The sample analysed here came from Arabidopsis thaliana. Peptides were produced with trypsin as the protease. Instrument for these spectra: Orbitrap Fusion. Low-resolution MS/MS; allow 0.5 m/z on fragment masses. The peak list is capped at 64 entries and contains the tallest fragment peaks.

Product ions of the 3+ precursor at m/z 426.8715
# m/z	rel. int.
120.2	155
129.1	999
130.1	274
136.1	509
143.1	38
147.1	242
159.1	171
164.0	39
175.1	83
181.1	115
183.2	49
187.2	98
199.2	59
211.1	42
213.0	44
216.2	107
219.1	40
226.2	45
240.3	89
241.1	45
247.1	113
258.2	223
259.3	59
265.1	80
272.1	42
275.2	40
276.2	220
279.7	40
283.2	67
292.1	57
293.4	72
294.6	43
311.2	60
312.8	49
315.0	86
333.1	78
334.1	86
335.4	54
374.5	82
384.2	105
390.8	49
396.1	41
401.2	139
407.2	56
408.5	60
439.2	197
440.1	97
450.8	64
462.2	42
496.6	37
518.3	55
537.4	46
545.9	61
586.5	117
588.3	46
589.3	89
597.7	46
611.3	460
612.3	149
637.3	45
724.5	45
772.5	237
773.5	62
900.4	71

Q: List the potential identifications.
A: SQYKDAFYEK
P(correct): 99%
Close rivals: -

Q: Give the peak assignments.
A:
  120.2 F immonium
  129.1 y1-H2O
  136.1 Y immonium
  147.1 y1
  199.2 b2-NH3
  216.2 b2
  258.2 y2-H2O
  276.2 y2
  439.2 y3
  450.8 y7++
  586.5 y4
  772.5 y6
  773.5 y6 isotope
  900.4 y7

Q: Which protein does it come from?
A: Dihydrolipoyllysine-residue succinyltransferase component of 2-oxoglutarate dehydrogenase complex 2, mitochondrial (At4g26910, Q8H107), residues 277 to 286 (not unique: other genes encoding it, 2).

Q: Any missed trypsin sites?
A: The missed-cleavage count is 1, with no cut after K4.

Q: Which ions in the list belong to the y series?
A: y1, y2, y3, y4, y6 and y7.